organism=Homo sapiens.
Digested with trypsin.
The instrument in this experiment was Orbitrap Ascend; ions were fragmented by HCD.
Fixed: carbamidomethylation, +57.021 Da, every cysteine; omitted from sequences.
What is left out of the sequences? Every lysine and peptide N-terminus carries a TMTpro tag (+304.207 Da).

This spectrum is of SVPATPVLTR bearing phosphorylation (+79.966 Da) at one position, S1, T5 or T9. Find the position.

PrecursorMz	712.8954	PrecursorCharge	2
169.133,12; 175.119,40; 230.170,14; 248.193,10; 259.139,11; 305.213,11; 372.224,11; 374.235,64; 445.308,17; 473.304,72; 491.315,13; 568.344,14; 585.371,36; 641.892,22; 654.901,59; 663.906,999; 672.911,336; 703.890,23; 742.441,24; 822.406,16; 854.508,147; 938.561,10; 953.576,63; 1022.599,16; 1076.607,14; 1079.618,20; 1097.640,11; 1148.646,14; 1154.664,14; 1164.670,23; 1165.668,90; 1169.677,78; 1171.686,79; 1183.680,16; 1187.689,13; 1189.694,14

S1 is the modified position, so the peptide reads S[Phospho]VPATPVLTR. On the basis of y(8) at 854.508 and y(9) at 953.576, the site that fits is S1, not T5. Evidence: y(5) at 585.371, y(8) at 854.508 and y(9) at 953.576. Fits S1. Does not fit T9.

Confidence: high, 99%
Fragment ions:
  663.906 parent-98^2
  854.508 y(8)
  473.304 b(2)-98
  953.576 y(9)
  175.119 y(1)
  585.371 y(5)
  742.441 b(5)-98
  703.890 parent-18^2
  822.406 b(5)-18
  568.344 y(5)-17
  372.224 y(3)-17
  259.139 y(2)-17
  305.213 intact tag
  938.561 b(7)-98